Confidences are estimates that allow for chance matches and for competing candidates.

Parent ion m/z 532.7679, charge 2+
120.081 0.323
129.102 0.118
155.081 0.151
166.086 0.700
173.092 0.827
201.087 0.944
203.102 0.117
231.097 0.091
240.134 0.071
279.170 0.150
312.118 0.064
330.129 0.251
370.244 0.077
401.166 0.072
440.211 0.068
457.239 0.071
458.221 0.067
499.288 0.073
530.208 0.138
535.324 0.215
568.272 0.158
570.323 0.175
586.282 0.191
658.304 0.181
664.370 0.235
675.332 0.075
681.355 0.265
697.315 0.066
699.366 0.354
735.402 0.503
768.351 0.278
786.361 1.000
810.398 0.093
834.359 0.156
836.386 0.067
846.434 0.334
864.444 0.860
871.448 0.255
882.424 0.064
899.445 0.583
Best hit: AEEAEKQLF
Conf.: 99%
Not ruled out: none
Modifications: none; Formula: C47H73N11O17; Precursor mass error: +2.5 ppm; Backbone bonds with an ion: 7 of 8; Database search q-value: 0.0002; Species: Homo sapiens
Fragment matches:
immonium F	120.08
y1	166.09
a2	173.09
b2	201.09
y2	279.17
b3-H2O	312.12
b3	330.13
int. KQL	370.24
b4	401.17
int. AEKQ	457.24
int. EAEK	458.22
int. EKQL	499.29
b5	530.21
y4	535.32
b6	658.30
y5	664.37
y6	735.40
b7-H2O	768.35
b7	786.36
y7-H2O	846.43
y7	864.44
a8	871.45
b8-NH3	882.42
b8	899.45

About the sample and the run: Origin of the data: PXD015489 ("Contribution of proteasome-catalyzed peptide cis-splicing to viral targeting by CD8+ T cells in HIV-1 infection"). Source organism: Homo sapiens. Conditions of this sample: strain: C8166; material: T cell line cells; treatment: HIV-1 IIIB infection; extract: HLA class I-bound peptides (W6/32 immunoprecipitation). Protease treatment was omitted before the peptides were measured. The measurements were made on Orbitrap Fusion Lumos.